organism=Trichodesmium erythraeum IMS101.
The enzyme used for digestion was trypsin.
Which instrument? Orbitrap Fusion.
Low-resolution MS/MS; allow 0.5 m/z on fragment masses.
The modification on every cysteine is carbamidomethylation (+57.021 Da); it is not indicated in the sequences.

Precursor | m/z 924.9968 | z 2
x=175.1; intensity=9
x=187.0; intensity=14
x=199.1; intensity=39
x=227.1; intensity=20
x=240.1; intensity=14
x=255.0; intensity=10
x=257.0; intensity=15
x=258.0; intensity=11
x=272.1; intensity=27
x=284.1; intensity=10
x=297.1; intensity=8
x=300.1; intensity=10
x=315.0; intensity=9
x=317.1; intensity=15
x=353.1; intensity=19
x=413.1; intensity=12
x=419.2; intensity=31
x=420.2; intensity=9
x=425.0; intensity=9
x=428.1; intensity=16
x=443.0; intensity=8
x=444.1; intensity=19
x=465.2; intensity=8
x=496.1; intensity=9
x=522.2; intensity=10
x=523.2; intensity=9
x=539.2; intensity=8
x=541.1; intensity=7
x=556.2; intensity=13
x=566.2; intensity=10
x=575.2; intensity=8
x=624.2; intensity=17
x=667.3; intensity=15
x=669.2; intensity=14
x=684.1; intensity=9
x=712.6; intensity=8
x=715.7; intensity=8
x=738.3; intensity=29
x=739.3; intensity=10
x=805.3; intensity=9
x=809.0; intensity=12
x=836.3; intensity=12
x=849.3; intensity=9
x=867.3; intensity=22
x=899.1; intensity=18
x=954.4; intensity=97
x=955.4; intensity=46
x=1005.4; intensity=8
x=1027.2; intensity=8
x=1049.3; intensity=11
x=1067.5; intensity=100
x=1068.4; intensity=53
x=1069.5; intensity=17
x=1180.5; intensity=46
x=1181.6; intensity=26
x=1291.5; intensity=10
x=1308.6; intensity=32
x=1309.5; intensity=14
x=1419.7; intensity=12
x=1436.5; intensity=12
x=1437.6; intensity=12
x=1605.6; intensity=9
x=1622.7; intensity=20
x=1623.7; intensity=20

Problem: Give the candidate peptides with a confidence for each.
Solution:
1. IIGEQQLLSEATFFPR | very high, 99%

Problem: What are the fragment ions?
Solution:
y1 175.1
a2 199.1
b2 227.1
y2-NH3 255.0
y2 272.1
b3 284.1
b4 413.1
y3 419.2
y3 isotope 420.2
b5 541.1
y4 566.2
y5 667.3
b6 669.2
b13++ 715.7
y6 738.3
y6 isotope 739.3
y7-H2O 849.3
y7 867.3
y8 954.4
y8 isotope 955.4
y9 1067.5
y9 isotope 1068.4
y10 1180.5
y10 isotope 1181.6
y11 1308.6
y11 isotope 1309.5
y12-NH3 1419.7
y12 1436.5
y12 isotope 1437.6
y14 1622.7
y14 isotope 1623.7

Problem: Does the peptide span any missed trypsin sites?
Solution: It has none.

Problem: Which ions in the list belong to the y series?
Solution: y1, y2, y3, y4, y5, y6, y7, y8, y9, y10, y11, y12 and y14.